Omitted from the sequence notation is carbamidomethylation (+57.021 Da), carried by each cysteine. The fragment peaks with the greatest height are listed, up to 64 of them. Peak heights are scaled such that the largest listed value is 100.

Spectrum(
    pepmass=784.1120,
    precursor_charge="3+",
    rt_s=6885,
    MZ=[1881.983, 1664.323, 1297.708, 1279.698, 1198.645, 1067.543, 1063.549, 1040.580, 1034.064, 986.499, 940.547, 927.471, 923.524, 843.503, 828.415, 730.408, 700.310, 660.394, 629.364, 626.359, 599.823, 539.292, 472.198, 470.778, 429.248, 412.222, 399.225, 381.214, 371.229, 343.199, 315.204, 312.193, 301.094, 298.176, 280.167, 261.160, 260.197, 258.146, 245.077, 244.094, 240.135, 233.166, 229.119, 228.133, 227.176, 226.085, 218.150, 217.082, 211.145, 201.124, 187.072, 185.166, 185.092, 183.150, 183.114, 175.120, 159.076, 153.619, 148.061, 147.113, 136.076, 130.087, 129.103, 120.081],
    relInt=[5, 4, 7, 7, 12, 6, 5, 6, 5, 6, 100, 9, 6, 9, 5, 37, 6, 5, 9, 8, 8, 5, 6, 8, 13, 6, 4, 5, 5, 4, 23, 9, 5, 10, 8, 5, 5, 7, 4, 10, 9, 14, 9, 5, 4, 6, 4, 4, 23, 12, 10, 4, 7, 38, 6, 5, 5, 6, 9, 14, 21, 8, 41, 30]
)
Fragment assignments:
147.113 y1
218.150 y2
315.204 y3
429.248 y4
629.364 y6
730.408 y7
843.503 y8
940.547 y9
470.778 y9^2+
229.119 b2
472.198 b4
700.310 b6
828.415 b7
927.471 b8
1040.580 b9
1198.645 b11
599.823 b11^2+
1297.708 b12
129.103 y1-H2O
130.087 y1-NH3
298.176 y3-NH3
412.222 y4-NH3
923.524 y9-NH3
1279.698 b12-H2O
201.124 a2
159.076 internal TG
183.150 internal LP-CO
211.145 internal LP
228.133 internal IN
240.135 internal TGV-H2O
244.094 internal EN
258.146 internal TGV
312.193 internal PIT
343.199 internal DKV
371.229 internal VLTG
399.225 internal PITS
Candidate sequences:
1. VENELDKVLTGVLPITSINPAK - 0.99
PTMs: none | Chemical formula: C105H180N26O34 | Intensity explained: 70% | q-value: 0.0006

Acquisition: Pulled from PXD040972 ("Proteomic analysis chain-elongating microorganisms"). Cell pellets lysed by bead beating in TEAB/NaDOC/B-PER, TCA precipitation, reduction, alkylation, trypsin digestion, HLB SPE; nanoLC C18 (EASY-nLC 1200) with Q Exactive Plus Orbitrap, DDA top 10, label-free quantification. The peptides result from digestion with trypsin. Precursors were fragmented using HCD.